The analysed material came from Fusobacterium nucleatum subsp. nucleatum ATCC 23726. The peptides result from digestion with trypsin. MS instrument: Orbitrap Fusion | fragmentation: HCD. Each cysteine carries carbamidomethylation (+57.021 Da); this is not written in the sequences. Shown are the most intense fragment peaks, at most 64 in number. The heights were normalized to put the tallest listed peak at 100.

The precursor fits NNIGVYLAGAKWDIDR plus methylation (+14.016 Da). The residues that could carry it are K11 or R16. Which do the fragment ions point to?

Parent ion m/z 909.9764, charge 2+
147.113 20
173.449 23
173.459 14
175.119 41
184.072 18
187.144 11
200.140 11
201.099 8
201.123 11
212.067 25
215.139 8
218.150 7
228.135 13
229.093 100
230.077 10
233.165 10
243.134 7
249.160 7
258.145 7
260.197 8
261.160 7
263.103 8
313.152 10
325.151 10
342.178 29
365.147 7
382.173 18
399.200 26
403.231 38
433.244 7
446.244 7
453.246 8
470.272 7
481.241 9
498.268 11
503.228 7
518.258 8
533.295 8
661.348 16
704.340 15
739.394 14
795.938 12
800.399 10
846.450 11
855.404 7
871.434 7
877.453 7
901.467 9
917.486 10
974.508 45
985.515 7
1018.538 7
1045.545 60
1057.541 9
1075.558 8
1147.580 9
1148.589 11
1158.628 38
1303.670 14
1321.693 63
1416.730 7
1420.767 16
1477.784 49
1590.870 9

Modification site K11, peptide NNIGVYLAGAK(me)WDIDR. Fits K11, not R16: y1 at 175.119, y3 at 403.231 and y5 at 704.340.

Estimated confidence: very likely
Peak identities: y1 at 175.12, y3 at 403.23, y4 at 518.26, y5 at 704.34, y6 at 846.45, y7 at 917.49, y8 at 974.51, y9 at 1045.55, y10 at 1158.63, y11 at 1321.69, y11^2 at 661.35, y12 at 1420.77, y13 at 1477.78, y13^2 at 739.39, y14 at 1590.87, y14^2 at 795.94, b2 at 229.09, b3 at 342.18, b4 at 399.20, b5 at 498.27, b13 at 1416.73, b2-17 at 212.07, b3-17 at 325.15, b4-17 at 382.17, b5-17 at 481.24, a2 at 201.10, a5 at 470.27, parent-17^2 at 901.47, int NI-28 at 200.14, int NI at 228.14, int IGVY at 433.24